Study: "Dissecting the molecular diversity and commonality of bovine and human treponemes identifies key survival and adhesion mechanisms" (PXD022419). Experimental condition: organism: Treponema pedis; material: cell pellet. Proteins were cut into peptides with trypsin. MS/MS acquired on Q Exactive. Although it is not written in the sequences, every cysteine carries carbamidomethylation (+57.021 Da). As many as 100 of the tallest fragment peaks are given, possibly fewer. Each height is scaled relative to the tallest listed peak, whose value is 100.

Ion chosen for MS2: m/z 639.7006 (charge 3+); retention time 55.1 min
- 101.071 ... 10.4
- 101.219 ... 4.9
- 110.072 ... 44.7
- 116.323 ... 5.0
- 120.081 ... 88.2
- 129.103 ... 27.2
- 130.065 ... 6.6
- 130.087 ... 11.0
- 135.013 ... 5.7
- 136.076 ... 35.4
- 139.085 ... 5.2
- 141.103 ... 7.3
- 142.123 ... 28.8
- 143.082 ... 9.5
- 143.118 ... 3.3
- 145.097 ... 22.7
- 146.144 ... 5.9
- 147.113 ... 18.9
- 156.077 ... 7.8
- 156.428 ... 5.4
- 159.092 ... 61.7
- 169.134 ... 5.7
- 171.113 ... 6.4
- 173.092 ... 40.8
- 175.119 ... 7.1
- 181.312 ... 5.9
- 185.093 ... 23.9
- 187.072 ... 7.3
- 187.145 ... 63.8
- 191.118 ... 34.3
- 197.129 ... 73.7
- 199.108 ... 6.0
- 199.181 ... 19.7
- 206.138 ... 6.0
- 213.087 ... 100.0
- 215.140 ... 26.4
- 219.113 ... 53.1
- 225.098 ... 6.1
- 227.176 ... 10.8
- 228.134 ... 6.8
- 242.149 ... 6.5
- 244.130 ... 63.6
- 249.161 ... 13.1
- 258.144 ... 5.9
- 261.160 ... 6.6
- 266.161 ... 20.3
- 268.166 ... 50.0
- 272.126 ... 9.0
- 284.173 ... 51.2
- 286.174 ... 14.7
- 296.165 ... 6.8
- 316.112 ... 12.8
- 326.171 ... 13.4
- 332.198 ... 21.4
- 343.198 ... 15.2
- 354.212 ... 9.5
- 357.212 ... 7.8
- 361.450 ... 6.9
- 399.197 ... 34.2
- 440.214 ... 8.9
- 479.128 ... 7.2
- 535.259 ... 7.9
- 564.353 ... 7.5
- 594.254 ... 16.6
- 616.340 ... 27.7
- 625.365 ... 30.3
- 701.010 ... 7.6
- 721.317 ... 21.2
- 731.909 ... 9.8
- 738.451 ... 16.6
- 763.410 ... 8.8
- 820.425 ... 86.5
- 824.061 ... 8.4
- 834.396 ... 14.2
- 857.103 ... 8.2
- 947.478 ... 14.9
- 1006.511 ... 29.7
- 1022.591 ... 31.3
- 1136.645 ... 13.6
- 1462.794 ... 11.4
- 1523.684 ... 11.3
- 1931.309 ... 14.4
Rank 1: ITAAVPDINGNLLLIDHK
Conf.: 99%
Modifications: none
Bond coverage: 10 of 17
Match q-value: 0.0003
Observed mass: 1916.080 Da
Assigned peaks:
* 147.113 = y1 +K
* 284.173 = y2 +H
* 399.197 = y3 +D
* 625.365 = y5 +LI
* 738.451 = y6 +L
* 1022.591 = y9 +GNL
* 1136.645 = y10 +N
* 215.140 = b2 +IT
* 286.174 = b3 +A
* 357.212 = b4 +A
* 129.103 = y1-18
* 130.087 = y1-17
* 266.161 = y2-18
* 197.129 = b2-18
* 268.166 = b3-18
* 187.145 = a2
* 242.149 = AAV internal
* 244.130 = TAA internal
* 326.171 = PDI internal
* 343.198 = TAAV internal
* 440.214 = PDIN internal
* 110.072 = immonium H
Another precursor seems to contribute: DGVWGFASSPVR (2+), giving y1 175.119, b3 272.126, y6 616.340, y7 763.410, y8 820.425, y9 1006.511